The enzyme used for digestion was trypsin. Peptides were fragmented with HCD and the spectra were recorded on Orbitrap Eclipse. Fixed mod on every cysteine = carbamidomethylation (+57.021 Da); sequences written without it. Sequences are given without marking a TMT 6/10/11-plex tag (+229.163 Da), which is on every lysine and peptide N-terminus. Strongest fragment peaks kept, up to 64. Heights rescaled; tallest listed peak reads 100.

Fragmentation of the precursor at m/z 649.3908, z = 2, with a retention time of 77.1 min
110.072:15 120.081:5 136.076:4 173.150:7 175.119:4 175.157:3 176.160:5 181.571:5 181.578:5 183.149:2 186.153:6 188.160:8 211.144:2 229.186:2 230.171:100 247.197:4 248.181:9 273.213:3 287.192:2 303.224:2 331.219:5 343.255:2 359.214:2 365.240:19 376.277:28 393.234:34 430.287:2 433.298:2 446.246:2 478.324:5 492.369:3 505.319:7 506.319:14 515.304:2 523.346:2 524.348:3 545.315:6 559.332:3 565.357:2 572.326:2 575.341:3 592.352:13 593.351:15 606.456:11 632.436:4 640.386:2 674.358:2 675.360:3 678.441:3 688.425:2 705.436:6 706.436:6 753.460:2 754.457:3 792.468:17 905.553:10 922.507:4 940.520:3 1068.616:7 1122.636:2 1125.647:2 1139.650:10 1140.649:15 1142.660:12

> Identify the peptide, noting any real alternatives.
* YISLSEK (0.95)

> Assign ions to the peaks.
136.076  immonium Y
230.171  cleaved tag
365.240  a1
376.277  y1
393.234  b1
478.324  a2
505.319  y2
506.319  b2
565.357  a3
575.341  b3-H2O
592.352  y3
593.351  b3
640.386  precursor-H2O++
678.441  a4
688.425  b4-H2O
705.436  y4
706.436  b4
792.468  y5
905.553  y6
922.507  b6

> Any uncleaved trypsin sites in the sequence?
Missed sites: 0.